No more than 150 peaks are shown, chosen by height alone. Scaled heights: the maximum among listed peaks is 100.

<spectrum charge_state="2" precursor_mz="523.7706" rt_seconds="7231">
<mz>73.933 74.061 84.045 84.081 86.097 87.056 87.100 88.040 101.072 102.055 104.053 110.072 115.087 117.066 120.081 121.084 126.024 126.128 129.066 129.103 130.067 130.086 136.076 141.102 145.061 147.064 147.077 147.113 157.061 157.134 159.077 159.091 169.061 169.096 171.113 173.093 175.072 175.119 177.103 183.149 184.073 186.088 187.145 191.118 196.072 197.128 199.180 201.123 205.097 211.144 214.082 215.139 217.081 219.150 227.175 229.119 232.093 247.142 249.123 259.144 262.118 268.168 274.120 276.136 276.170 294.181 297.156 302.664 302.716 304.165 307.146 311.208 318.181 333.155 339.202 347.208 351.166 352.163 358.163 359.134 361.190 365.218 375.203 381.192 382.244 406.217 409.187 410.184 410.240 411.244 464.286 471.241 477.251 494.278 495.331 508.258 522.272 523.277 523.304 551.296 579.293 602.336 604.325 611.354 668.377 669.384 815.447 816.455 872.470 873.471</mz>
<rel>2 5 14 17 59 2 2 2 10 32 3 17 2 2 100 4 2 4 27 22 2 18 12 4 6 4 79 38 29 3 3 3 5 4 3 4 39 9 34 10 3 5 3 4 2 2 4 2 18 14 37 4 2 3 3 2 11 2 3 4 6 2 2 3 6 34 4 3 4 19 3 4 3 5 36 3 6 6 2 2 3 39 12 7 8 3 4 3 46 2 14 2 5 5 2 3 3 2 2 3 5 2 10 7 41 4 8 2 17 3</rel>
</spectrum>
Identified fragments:
147.113: y1
294.181: y2
365.218: y3
464.286: y4
611.354: y5
668.377: y6
815.447: y7
872.470: y8
175.072: b2
232.093: b3
129.103: y1-H2O
130.086: y1-NH3
276.170: y2-H2O
347.208: y3-H2O
157.061: b2-H2O
214.082: b3-H2O
147.077: a2
117.066: int SG-CO
145.061: int SG
171.113: int VA
177.103: int GF-CO
205.097: int GF
219.150: int FV-CO
247.142: int FV
262.118: int GFG
304.165: int GFV
318.181: int FVA
375.203: int GFVA
409.187: int GFGF
84.081: imm. K-NH3
120.081: imm. F
121.084: imm. F 13C
669.384: y6 13C
816.455: y7 13C
873.471: y8 13C
Suggested sequence: SSGFGFVAFK
Match probability: 99%
Mods: none
Chemical formula: C51H71N11O13
Calculated mass: 1045.5233 Da
Share of listed intensity explained: 58%
Backbone bonds with an ion: 8 of 9
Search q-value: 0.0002
Order taken from the database: none

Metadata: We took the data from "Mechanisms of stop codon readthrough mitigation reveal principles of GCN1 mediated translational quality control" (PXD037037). Species in the dataset: Caenorhabditis elegans and Homo sapiens. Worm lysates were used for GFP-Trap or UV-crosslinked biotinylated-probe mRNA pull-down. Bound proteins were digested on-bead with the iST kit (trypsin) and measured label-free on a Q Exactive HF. Enzymatic digestion was performed using trypsin. Instrument and fragmentation method: Q Exactive HF, HCD.